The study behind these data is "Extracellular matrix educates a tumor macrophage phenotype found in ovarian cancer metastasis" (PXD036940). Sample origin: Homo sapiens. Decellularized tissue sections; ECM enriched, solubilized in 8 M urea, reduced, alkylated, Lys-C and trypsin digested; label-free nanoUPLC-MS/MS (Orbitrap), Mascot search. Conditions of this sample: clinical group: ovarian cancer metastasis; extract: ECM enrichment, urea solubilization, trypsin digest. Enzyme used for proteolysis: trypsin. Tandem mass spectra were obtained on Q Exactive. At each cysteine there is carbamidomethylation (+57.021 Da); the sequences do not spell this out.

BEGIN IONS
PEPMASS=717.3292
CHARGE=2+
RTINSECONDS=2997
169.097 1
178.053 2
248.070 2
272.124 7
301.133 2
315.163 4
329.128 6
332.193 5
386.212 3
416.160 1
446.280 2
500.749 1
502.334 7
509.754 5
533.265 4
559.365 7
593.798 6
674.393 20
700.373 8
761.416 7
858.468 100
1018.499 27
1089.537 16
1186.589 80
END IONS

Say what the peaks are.
int. PA at 169.097; b2 at 248.070; int. CPA at 329.128; b4 at 416.160; y9-H2O^2 at 500.749; y4 at 502.334; y9^2 at 509.754; y11^2 at 593.798; y7 at 761.416; y8 at 858.468; y9 at 1018.499; y10 at 1089.537; y11 at 1186.589

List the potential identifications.
SCPACPGSN[Deamidated]ITIR - highly likely

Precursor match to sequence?
Against the calculated m/z of 717.3292, the error is 0.0 ppm.

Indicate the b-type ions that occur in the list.
b2 and b4.